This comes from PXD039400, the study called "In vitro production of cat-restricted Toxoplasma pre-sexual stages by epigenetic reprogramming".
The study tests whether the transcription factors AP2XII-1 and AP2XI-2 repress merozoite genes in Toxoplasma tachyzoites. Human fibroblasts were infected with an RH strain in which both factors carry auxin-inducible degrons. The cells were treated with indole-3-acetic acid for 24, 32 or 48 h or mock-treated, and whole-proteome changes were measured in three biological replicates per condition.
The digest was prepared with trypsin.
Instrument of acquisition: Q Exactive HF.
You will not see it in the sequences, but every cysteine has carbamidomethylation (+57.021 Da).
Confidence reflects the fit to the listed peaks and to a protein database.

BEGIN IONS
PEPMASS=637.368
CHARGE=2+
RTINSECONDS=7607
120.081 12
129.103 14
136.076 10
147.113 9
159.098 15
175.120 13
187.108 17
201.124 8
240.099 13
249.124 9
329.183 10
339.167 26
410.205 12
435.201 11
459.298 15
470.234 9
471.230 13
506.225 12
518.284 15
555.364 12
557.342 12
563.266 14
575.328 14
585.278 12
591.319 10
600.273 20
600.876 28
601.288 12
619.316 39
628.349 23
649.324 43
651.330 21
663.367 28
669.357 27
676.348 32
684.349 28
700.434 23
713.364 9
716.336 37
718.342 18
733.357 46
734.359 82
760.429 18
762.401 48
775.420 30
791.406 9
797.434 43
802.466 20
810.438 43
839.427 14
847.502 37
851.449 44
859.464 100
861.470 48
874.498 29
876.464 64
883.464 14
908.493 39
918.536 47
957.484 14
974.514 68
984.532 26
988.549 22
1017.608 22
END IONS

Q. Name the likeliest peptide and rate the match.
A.
* QQVAFQLLQAK (0.99)

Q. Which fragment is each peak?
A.
147.113,y1+
459.298,y4+
700.434,y6+
847.502,y7+
918.536,y8+
1017.608,y9+
129.103,y1-H2O+
201.124,y2-NH3+
329.183,y3-NH3+
240.099,b2-NH3+
339.167,b3-NH3+
410.205,b4-NH3+
684.349,b6-H2O+
797.434,b7-H2O+
120.081,imm F

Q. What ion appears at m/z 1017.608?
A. m/z 1017.608, ion y9+, the last 9 residues (VAFQLLQAK), charge 1+.